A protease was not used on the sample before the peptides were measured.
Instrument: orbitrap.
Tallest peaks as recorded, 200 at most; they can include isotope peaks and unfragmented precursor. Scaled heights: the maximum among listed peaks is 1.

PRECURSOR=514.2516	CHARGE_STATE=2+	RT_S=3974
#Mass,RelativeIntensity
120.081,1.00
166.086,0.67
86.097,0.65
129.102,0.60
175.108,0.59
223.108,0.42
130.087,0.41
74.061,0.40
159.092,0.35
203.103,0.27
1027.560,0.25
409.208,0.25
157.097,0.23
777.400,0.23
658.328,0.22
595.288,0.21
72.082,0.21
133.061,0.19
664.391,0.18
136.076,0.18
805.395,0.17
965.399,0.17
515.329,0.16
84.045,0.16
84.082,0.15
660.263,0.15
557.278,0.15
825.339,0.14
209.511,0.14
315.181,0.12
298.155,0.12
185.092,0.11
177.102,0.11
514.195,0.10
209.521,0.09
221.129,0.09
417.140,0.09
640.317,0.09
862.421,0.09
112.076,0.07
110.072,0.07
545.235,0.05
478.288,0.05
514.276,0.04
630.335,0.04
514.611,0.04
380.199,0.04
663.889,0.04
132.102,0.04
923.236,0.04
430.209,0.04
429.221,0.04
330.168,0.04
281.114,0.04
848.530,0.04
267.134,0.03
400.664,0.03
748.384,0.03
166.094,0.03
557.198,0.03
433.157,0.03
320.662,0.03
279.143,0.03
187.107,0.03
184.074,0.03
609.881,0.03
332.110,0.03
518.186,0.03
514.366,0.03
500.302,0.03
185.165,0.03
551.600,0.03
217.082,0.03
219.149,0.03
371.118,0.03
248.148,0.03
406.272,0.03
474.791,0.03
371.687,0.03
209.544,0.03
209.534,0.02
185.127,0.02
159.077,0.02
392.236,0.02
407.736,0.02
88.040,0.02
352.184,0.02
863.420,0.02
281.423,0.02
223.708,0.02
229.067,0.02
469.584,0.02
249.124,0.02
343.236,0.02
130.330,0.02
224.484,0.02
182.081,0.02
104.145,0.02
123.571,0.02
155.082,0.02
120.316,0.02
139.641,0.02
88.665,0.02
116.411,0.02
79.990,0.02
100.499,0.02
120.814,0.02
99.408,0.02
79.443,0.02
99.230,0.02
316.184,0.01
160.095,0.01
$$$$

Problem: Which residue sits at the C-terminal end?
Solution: F, phenylalanine.

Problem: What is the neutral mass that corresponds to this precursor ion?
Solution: 1026.489 Da, the result of (m/z minus 1.00728) times 2.

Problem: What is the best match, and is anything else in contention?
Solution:
* SRNAQTFGF (very high, 98%)

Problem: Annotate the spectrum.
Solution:
  74.061 imm T
  84.045 imm Q-NH3
  120.081 imm F
  166.086 y1
  223.108 y2
  279.143 b5²⁺
  320.662 b6-H2O²⁺
  429.221 b4
  557.278 b5
  630.335 a6
  640.317 b6-H2O
  658.328 b6
  777.400 a7
  805.395 b7
  862.421 b8
  863.420 b8+i
Apparently also in the isolation window: TTDDWKDF, 2+, precursor 514.22. Ions: b2 203.103, y2 281.114, y3 409.208, b4 433.157, y4 595.288, y6 825.339